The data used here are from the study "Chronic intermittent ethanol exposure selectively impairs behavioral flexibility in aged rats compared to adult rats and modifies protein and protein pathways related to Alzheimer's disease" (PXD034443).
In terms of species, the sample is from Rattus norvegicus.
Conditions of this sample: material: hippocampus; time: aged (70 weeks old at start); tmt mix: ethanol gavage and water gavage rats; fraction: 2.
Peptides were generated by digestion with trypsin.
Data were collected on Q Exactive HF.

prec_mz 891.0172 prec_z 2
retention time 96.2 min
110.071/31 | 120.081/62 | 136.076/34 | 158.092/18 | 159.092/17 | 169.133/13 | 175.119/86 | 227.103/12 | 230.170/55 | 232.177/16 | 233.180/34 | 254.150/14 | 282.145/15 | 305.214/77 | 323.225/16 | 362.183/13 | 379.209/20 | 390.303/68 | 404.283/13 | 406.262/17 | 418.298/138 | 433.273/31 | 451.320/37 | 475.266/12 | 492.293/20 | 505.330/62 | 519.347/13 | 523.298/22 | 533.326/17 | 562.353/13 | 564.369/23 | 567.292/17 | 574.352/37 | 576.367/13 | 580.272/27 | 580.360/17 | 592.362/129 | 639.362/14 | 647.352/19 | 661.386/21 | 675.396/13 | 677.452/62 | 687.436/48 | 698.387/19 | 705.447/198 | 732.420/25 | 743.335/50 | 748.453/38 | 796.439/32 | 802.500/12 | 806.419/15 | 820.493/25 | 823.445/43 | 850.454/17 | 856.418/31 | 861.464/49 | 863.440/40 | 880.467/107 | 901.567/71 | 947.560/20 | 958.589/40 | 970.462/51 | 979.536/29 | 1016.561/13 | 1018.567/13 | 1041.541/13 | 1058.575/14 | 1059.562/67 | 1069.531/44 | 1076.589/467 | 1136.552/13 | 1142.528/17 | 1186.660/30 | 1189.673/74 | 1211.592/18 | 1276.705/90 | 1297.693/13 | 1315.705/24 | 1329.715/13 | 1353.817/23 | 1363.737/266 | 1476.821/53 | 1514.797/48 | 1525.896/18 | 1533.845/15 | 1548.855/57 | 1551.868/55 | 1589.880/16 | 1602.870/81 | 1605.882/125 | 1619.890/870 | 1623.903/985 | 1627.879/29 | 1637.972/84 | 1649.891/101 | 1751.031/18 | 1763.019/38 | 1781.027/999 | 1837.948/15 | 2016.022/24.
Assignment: [+304.2071]-LSSLPVGPSFLGFR
P(correct): 0.99
Alternatives: none close
Elemental formula: C78[13C]7H134N18[15N]2O21; Bonds covered: 11 of 13; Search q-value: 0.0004
Labelled peaks: 120.08 = Imm-F, 158.09 = y(1)-17, 175.12 = y(1), 254.15 = internal PVG, 305.21 = cleaved tag, 362.18 = y(3)-17, 379.21 = y(3), 390.30 = a(1), 418.30 = b(1), 475.27 = y(4)-17, 492.29 = y(4), 505.33 = b(2), 564.37 = a(3), 574.35 = b(3)-18, 592.36 = b(3), 639.36 = y(5), 677.45 = a(4), 687.44 = b(4)-18, 705.45 = b(4), 802.50 = b(5), 806.42 = y(7)-17, 823.45 = y(7), 863.44 = y(8)-17, 880.47 = y(8), 901.57 = b(6), 958.59 = b(7), 979.54 = y(9), 1058.58 = y(10)-18, 1059.56 = y(10)-17, 1076.59 = y(10), 1189.67 = y(11), 1276.71 = y(12), 1363.74 = y(13), 1781.03 = precursor